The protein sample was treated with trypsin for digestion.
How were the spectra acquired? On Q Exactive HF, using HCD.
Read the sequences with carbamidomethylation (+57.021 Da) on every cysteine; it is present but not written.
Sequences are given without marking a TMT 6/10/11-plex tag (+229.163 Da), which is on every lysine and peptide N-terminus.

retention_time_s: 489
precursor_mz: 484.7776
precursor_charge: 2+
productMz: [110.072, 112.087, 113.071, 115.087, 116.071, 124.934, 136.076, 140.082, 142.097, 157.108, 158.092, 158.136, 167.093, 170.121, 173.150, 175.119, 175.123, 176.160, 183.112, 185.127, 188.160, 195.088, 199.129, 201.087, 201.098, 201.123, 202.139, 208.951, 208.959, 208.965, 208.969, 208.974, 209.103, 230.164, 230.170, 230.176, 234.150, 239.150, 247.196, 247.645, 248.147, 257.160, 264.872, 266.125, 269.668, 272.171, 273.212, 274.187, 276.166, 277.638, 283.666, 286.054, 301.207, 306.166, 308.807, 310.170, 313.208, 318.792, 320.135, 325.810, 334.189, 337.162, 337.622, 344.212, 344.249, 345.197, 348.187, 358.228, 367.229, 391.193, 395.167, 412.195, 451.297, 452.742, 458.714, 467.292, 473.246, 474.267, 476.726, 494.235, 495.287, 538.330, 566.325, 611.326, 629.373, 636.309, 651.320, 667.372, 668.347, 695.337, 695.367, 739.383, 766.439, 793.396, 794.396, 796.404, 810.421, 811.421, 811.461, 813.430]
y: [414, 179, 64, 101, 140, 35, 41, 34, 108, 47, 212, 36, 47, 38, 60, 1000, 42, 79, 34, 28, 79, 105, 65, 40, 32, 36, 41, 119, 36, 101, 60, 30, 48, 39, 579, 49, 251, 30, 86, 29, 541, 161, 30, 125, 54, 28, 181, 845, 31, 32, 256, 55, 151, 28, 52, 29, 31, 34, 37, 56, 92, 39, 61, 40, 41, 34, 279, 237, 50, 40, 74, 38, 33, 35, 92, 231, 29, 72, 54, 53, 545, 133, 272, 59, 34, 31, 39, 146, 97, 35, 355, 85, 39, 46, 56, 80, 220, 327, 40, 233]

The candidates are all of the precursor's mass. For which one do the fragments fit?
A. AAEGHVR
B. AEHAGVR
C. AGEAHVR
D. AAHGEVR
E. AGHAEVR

AGHAEVR, listed as E. A count of matched b and y ions gives 6 for A, 6 for B, 9 for C, 8 for D and 13 for E.

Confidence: 99%
Labelled peaks: 110.072 [imm H], 112.087 [imm R-NH3], 157.108 [y1-H2O], 158.092 [y1-NH3], 167.093 [internal GH-CO], 175.119 [y1], 195.088 [internal GH], 201.087 [internal AE], 209.103 [internal HA], 230.170 [whole tag], 257.160 [y2-NH3], 266.125 [internal GHA], 273.212 [a1], 274.187 [y2], 283.666 [b4^2], 301.207 [b1], 306.166 [y5^2], 348.187 [b5^2], 358.228 [b2], 395.167 [internal GHAE], 467.292 [a3], 474.267 [y4], 495.287 [b3], 538.330 [a4], 566.325 [b4], 611.326 [y5], 651.320 [y6-NH3], 667.372 [a5], 668.347 [y6], 695.367 [b5]